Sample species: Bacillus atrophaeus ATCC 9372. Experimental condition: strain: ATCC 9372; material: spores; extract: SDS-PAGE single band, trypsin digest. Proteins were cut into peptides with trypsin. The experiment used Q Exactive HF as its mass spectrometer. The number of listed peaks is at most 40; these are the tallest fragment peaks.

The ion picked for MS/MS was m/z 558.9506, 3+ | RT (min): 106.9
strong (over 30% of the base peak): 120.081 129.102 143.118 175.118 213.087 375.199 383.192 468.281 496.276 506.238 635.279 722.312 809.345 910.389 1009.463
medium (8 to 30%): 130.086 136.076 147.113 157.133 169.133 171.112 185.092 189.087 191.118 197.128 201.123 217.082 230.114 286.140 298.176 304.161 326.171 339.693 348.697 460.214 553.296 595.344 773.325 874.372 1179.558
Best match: GLPDLGIVTSSEMAER
Confidence in the match: confident
Runners-up: nothing close
Formula: C70H119N19O26S
Theoretical neutral mass: 1673.8294 Da
Error: +0.3 ppm
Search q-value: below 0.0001
Protein's organism: Bacillus atrophaeus
Observed mass: 1673.830 Da
Peak annotations: 143.118 [a2] | 809.345 [y7] | 722.312 [y6] | 506.238 [y4] | 910.389 [y8] | 496.276 [b5] | 213.087 [PD internal] | 375.199 [y3] | 1009.463 [y9] | 635.279 [y5] | 468.281 [a5] | 383.192 [b4] | 175.118 [y1] | 171.112 [b2] | 595.344 [PDLGIV internal] | 326.171 [LPD internal] | 1179.558 [y11] | 304.161 [y2] | 553.296 [b6] | 189.087 [TS internal] | 185.092 [PD-CO internal] | 201.123 [VT internal] | 217.082 [SE internal] | 286.140 [DLG internal]